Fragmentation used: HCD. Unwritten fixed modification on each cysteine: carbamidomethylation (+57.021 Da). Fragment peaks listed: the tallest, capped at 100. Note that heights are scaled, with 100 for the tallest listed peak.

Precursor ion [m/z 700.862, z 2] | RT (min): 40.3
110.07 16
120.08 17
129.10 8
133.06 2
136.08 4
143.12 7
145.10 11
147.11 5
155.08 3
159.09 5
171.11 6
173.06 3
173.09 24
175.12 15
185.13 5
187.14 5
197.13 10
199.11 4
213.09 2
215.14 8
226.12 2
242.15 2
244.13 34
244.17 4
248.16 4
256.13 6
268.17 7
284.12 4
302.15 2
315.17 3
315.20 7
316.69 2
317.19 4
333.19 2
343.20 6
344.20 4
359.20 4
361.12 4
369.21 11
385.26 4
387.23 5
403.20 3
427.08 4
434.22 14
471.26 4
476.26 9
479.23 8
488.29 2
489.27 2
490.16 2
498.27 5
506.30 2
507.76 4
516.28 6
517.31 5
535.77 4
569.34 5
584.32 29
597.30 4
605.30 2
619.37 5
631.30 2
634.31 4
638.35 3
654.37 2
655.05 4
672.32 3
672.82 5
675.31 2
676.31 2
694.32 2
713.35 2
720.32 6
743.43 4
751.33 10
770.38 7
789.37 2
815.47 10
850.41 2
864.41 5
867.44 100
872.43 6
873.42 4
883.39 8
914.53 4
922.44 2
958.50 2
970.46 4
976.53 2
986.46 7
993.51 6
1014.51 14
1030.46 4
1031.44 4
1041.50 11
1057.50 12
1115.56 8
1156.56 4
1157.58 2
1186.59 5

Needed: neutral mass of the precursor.
From (m/z − 1.00728) × 2 we get 1399.709 Da.

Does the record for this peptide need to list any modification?
No modifications to list.

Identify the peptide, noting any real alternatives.
  LTATFPGEPGASPR, probability 0.99

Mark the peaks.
{"y1": 175.12, "y3": 359.20, "y6": 584.32, "y8": 770.38, "y9": 867.44, "y9²⁺": 434.22, "y10": 1014.51, "y10²⁺": 507.76, "y11": 1115.56, "y12": 1186.59, "b2": 215.14, "b4": 387.23, "y9-NH3": 850.41, "b2-H2O": 197.13, "b3-H2O": 268.17, "b4-H2O": 369.21, "b5-H2O": 516.28, "a2": 187.14, "internal PGA": 226.12, "internal ASP": 256.13, "internal PGE": 284.12, "internal FPG": 302.15, "immonium F": 120.08}